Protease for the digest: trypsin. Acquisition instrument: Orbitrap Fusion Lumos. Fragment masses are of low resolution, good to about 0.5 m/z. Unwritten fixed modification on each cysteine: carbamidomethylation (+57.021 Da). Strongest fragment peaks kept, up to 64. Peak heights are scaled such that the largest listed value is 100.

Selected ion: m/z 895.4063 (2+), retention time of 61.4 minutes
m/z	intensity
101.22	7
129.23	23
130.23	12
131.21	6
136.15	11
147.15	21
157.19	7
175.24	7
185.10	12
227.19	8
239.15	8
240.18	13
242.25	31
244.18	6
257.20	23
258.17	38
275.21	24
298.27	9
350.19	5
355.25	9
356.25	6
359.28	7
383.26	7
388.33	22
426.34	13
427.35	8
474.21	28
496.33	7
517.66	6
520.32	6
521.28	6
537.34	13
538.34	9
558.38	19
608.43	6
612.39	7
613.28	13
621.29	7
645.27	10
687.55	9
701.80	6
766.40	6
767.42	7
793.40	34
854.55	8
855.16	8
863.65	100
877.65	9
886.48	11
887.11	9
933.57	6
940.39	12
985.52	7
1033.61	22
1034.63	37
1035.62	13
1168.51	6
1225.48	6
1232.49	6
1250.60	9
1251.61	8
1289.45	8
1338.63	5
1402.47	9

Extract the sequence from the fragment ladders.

A neutral mass of 1788.798 Da follows from the precursor at m/z 895.4063 with charge 2+.

y ions read from the C-terminal end; the starting point is water plus a proton (19.018):
y1 147.15: +128.13 = K/Q
y2 275.21: +128.06 = K/Q
y3 388.33: +113.12 = L/I
y5 558.38: +170.05 = maybe A + V, or G + L/I; order not shown
y6 687.55: +129.17 = E
Delta mass, final y ion to intact peptide (MH+): 1102.26 = a stretch of undetermined residues

With a proton (1.007) as the starting point, the b ladder from the N-terminus reads:
b2 244.18: +243.17 = maybe D + K/Q, or E + N, or G + W, or R + S; order not shown
b3 359.28: +115.10 = D
b4 474.21: +114.93 = D
b5 621.29: +147.08 = F
b7 793.40: +172.11 = maybe A + T, or D + G; order not shown
b8 940.39: +146.99 = tentatively F, or M(+15.99)
b10 1232.49: +292.10 = maybe E + Y; order not shown
b11 1289.45: +56.96 = G
b12 1402.47: +113.02 = L/I
Interval from the last b ion to the full peptide (MH+ less H2O): 369.32 = a stretch of undetermined residues

Between the cleavages of b 940.39 and y 687.55, by the precursor mass: 162.87 = Y

What the steps support is (243.17 Da)DDF(172.11 Da)(146.99 Da)YEGLL(K/Q)(K/Q); they leave the rest open. Read L as L or I.

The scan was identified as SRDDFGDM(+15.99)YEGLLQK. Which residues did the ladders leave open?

243.17: SR, 243.133 by calculation
172.11: GD, 172.048 by calculation
146.99: M(+15.99), 147.035 by calculation
Its calculated mass is 1788.799 Da, and the precursor gives 1788.798.

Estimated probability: 0.99
Fragment ions:
258.17 y2-NH3
793.40 b7
474.21 b4
275.21 y2
129.23 y1-H2O
257.20 y2-H2O
388.33 y3
147.15 y1
558.38 y5
940.39 b8
886.48 parent-H2O 2+
136.15 Y immonium
645.27 b11 2+
687.55 y6
1402.47 b12
1289.45 b11
227.19 b2-NH3
359.28 b3
621.29 b5
1232.49 b10
244.18 b2
701.80 b12 2+